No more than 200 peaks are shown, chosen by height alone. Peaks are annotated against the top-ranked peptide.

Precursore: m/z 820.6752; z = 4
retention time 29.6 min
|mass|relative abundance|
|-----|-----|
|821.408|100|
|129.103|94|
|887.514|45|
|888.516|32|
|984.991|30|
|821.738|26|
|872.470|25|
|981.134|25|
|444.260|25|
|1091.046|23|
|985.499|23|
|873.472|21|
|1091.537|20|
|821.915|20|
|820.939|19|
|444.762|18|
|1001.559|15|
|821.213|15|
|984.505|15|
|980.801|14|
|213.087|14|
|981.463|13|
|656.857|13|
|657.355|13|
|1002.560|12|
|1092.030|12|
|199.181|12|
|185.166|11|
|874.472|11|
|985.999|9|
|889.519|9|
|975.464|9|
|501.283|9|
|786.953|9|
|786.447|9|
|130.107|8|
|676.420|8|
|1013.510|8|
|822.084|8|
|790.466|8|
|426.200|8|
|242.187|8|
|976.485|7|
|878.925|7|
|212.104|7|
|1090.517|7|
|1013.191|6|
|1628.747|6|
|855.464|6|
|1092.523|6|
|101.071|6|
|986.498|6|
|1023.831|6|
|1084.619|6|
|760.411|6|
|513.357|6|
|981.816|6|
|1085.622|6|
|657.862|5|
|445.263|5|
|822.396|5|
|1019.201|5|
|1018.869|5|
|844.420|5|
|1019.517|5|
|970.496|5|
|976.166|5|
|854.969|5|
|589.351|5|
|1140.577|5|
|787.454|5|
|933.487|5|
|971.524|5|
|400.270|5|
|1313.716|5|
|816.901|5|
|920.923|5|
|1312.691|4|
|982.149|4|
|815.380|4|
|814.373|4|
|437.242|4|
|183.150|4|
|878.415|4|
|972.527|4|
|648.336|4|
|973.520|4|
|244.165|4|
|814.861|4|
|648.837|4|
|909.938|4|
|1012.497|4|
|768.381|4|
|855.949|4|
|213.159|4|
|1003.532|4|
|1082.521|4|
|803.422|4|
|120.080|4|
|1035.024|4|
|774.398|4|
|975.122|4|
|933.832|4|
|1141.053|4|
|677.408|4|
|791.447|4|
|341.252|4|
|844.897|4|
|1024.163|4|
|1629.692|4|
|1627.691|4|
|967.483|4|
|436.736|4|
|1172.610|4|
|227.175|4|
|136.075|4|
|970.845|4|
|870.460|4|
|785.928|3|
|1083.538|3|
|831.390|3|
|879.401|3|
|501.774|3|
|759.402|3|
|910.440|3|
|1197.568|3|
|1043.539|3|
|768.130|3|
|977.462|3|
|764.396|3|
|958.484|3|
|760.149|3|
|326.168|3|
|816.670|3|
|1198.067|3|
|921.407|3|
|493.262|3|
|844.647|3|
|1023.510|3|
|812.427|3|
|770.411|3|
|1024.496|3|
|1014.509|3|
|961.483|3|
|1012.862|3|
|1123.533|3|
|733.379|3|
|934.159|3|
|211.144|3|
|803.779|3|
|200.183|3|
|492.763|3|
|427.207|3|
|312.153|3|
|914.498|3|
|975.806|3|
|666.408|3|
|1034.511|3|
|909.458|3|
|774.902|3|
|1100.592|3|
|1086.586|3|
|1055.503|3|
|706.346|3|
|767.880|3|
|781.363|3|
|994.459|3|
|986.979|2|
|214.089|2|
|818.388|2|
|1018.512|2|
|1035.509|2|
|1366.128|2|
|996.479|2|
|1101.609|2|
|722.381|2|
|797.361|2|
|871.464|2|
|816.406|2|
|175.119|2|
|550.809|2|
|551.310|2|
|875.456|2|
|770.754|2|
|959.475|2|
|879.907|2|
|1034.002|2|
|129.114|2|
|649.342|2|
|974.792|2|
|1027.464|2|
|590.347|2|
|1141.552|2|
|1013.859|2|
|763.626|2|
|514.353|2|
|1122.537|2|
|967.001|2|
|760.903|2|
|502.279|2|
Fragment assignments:
mz,ion
101.07,Imm-Q
120.08,Imm-F
129.10,y1-H2O
129.11,Imm-R
130.11,y1-H2O M+1
136.08,Imm-Y
185.17,a2
211.14,b4-NH3^2+
213.16,b2
244.17,y2
341.25,b3
400.27,y3
426.20,int. PDVN
427.21,int. PDVN M+1
444.26,y7^2+
444.76,y7^2+ M+1
445.26,y7^2+ M+2
492.76,y8-NH3^2+
493.26,y8-NH3^2+ M+1
501.28,y8^2+
513.36,y4
550.81,y9^2+
551.31,y9^2+ M+1
648.34,y11-NH3^2+
648.84,y11-NH3^2+ M+1
649.34,y11-NH3^2+ M+2
656.86,y11^2+
657.36,y11^2+ M+1
657.86,y11^2+ M+2
676.42,y5
760.41,b13^2+
790.47,y6
816.41,prec-NH3^4+
887.51,y7
888.52,y7 M+1
889.52,y7 M+2
909.46,y16^2+
984.51,b17^2+
1001.56,y8
1002.56,y8 M+1
1012.86,b26^3+
1013.19,b26^3+ M+1
1090.52,b19^2+
1312.69,y11
Rank 1: VLKPLDTFEQYKGMTTDPDVNPNYIRPK
Estimated confidence: good, 90%
Modified residues: none
Calculated monoisotopic mass: 3278.6645 Da
Precursor mass error: +2.2 ppm
Bond coverage: 13 of 27
Protein match: Adenylylsulfate reductase subunit A (SAMN02745219_03058, A0A1M6L506)
Observed mass: 3278.672 Da

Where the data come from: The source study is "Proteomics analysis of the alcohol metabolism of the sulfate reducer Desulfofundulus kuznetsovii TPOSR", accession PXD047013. The sample was taken from Desulfofundulus sp. TPOSR. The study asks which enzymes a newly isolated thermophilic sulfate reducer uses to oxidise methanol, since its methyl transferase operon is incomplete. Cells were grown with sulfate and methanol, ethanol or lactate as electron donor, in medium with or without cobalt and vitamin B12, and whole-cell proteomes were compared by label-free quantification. Experimental condition: strain: TPOSR (DSM 110707); genome: GCF_011393055.1; material: cells; treatment: lactate (20 mM) as electron donor; time: mid-exponential phase. The sample was digested using trypsin. Instrument used: Orbitrap Exploris 480. Fragmentation used: HCD.